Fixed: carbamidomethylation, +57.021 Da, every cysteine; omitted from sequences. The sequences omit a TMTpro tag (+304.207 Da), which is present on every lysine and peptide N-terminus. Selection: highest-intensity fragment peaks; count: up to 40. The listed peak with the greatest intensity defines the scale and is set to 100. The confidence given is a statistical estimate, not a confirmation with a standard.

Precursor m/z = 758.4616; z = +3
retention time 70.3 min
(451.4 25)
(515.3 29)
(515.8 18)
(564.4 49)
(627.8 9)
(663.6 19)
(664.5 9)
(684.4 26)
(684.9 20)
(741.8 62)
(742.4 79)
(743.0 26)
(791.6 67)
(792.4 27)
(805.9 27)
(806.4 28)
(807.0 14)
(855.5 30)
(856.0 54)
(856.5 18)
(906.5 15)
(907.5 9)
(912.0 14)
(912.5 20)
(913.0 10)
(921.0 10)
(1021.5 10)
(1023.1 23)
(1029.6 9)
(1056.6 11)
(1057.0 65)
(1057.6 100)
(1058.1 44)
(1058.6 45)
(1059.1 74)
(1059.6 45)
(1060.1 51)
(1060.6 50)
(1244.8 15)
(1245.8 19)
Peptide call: EYKPAGLDGAVLK
Reliability: 99%
Also possible: none close
Chemical formula: C86[13C]21H176N18[15N]6O28
Mass error: +0.8 ppm
Matched intensity: 38%
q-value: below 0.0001
Protein match: Uncharacterized protein (KY5_2738, A0A291Q8A8)
Species: Streptomyces formicae
Observed mass: 2272.363 Da
Residues the ladder does not order: Y2-K3, P4-G6, G9-A10
Explained peaks: 451.4 [y1], 515.3 [b3++], 564.4 [y2], 627.8 [b6++], 663.6 [y3], 664.5 [y3 13C], 684.4 [b7++], 742.4 [b8++], 791.6 [y5], 792.4 [y5 13C], 806.4 [b10++], 856.0 [b11++], 906.5 [y6], 907.5 [y6 13C], 921.0 [y12++], 1029.6 [b3], 1244.8 [y10]

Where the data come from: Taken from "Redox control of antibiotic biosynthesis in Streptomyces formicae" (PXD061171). The origin of the sample is Streptomyces formicae. enzyme=trypsin. Spectra were acquired by CID fragmentation; the instrument was Orbitrap Eclipse. Fragment tolerance: 0.5 m/z.